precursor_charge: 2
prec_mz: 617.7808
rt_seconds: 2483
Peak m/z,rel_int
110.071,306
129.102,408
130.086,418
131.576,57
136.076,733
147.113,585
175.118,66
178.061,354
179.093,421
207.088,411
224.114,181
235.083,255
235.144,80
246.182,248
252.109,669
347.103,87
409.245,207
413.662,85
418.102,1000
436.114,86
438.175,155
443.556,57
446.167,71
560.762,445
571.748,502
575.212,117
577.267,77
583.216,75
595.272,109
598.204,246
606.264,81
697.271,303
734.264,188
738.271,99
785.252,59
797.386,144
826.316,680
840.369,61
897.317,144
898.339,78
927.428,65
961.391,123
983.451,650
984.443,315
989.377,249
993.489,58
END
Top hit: [Carbamidomethyl]-GHGEC[Carbamidomethyl]VEYVK (0.50) or GH[Carbamidomethyl]GEC[Carbamidomethyl]VEYVK (0.30)
Labelled peaks, taking the likeliest candidate:
  147.113 y1
  246.182 y2
  409.245 y3
  797.386 y6
  983.451 y8
  560.762 y9(2+)
  252.109 b2
  438.175 b4
  598.204 b5
  697.271 b6
  826.316 b7
  413.662 b7(2+)
  989.377 b8
  129.102 y1-18
  130.086 y1-17
  224.114 a2
  347.103 GEC[Carbamidomethyl] internal
  446.167 GEC[Carbamidomethyl]V internal
  110.071 immonium H
  136.076 immonium Y

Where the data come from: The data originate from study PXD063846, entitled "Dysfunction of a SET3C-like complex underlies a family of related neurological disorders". The origin of the sample is Mus musculus. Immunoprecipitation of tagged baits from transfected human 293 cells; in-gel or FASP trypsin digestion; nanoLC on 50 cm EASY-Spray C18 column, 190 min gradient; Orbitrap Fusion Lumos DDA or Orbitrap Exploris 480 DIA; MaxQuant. Proteins were cut into peptides with trypsin. The fragments were produced by HCD.